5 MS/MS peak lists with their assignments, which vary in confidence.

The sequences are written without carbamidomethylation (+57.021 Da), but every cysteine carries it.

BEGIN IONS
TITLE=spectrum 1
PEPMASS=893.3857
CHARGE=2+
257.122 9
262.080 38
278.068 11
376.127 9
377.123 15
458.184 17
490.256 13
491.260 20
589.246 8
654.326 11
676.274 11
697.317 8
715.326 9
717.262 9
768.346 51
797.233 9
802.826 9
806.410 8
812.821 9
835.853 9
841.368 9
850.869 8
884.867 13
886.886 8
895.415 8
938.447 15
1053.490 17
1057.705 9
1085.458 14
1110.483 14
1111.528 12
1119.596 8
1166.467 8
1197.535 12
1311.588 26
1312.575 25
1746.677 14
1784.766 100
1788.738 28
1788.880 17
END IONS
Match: NM[+15.9949]NVNSGDGIDYSQQK
Estimated confidence: confident, 99%
Matched intensity: 28% | Bond coverage: 8 of 15 | From protein: Parkin coregulated gene protein homolog (Pacrg, Q9DAK2) | Location: 186-201
Identified fragments:
376.13: b3
490.26: y4
589.25: b5
676.27: b6
697.32: y13-NH3++
768.35: y6
884.87: p-NH3++
938.45: y8
1053.49: y9
1197.54: y11
1311.59: y12

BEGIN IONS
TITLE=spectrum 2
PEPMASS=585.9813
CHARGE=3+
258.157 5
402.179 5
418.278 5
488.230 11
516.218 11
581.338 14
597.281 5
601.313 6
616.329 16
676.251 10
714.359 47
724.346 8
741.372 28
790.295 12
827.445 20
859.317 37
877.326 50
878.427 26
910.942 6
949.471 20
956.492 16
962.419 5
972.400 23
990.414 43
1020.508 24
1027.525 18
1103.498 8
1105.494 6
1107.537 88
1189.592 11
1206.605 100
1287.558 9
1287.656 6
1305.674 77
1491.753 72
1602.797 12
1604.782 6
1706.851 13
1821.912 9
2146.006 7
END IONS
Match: EKTGLLSTPAAACLPAR
Estimated confidence: possible, 45%
Identified fragments:
616.33: y5
741.37: y7-NH3
1027.53: y10

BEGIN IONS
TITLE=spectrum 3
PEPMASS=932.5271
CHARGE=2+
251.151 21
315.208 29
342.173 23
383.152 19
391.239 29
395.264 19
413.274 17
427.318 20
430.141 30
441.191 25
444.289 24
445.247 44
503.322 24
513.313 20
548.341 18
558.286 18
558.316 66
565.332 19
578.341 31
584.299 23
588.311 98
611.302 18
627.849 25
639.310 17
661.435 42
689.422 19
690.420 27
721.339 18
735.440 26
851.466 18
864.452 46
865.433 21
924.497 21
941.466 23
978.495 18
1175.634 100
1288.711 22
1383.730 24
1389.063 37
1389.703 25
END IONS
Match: VYISLLPLDDGLSLAFK
Estimated confidence: likely, 75%
Identified fragments:
445.25: b4-H2O
565.33: y5
588.31: y11++
611.30: int(PLDDGL)
689.42: b6
735.44: y7
1175.63: y11
1288.71: y12

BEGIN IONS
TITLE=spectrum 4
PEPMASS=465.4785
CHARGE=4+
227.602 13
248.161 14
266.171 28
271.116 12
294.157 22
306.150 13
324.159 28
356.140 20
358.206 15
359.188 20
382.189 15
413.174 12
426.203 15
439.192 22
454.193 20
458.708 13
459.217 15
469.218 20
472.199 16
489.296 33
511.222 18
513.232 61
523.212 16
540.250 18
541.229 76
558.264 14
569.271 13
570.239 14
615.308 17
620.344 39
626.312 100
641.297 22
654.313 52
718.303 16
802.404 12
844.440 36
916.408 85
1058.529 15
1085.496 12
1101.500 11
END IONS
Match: RHCSLFDVSHMLQTK
Estimated confidence: confident, 99%
Matched intensity: 58% | Bond coverage: 8 of 14 | From protein: Aminomethyltransferase, mitochondrial (Amt, Q8CFA2) | Location: 74-88
Identified fragments:
227.60: b3++
248.16: y2
266.17: a2
271.12: b4++
356.14: int(SHM)
358.21: y3-H2O
359.19: y3-NH3
382.19: int(HML)
426.20: a3
439.19: int(DVSH)
454.19: b3
458.71: b7++
469.22: int(SHML)
513.23: a4
541.23: b4
620.34: y5
654.31: b5
844.44: y7
916.41: b7
1058.53: y9

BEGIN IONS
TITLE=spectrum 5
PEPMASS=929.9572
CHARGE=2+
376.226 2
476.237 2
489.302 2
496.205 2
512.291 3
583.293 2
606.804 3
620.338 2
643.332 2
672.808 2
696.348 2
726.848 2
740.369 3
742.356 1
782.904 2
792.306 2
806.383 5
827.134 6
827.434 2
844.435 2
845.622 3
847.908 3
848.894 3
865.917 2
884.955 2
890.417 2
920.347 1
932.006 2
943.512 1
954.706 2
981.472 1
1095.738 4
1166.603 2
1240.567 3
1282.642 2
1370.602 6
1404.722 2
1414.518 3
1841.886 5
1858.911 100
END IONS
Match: RHCSLFDVSHMLQTK
Estimated confidence: probable, 90%
Matched intensity: 64% | Bond coverage: 6 of 14 | From protein: Aminomethyltransferase, mitochondrial (Amt, Q8CFA2) | Location: 74-88
Identified fragments:
376.23: y3
489.30: y4
620.34: y5
740.37: y6-NH3
742.36: b12++
806.38: b13++
844.44: y7
847.91: b14-H2O++
943.51: y8
1370.60: b11
1858.91: p

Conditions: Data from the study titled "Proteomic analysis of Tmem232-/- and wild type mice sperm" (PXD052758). Organism of origin: Mus musculus. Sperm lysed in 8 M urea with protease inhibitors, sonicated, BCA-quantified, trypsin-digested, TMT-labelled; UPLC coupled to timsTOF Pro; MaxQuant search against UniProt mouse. The digest was prepared with trypsin. Measured on timsTOF Pro. Processing: isotope clusters collapsed and converted to charge 1; other peaks left as measured.